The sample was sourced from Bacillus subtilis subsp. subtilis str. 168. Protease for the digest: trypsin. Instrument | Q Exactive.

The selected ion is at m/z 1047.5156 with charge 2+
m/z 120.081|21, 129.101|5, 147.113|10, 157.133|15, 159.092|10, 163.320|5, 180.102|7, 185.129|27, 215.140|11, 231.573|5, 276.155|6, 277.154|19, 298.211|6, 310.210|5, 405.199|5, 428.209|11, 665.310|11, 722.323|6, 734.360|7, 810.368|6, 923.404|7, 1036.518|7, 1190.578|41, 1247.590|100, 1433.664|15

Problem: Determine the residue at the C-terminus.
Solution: K (lysine).

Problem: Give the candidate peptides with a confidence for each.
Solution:
  ALLTDFWGPGLNSGPYEEK (prob. 0.99)

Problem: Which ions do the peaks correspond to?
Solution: [(120.081, "F immonium"), (129.101, "y1-H2O"), (147.113, "y1"), (157.133, "a2"), (159.092, "W immonium"), (185.129, "b2"), (215.140, "LT internal"), (276.155, "y2"), (298.211, "b3"), (405.199, "y3"), (665.310, "y5"), (722.323, "y6"), (923.404, "y8"), (1190.578, "y11"), (1247.590, "y12"), (1433.664, "y13")]

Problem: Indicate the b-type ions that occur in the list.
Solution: b2 and b3.

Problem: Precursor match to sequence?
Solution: The theoretical m/z is 1047.5126, which gives an error of +2.9 ppm.

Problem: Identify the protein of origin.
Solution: Isochorismatase (dhbB, P45743), residues 89 to 107.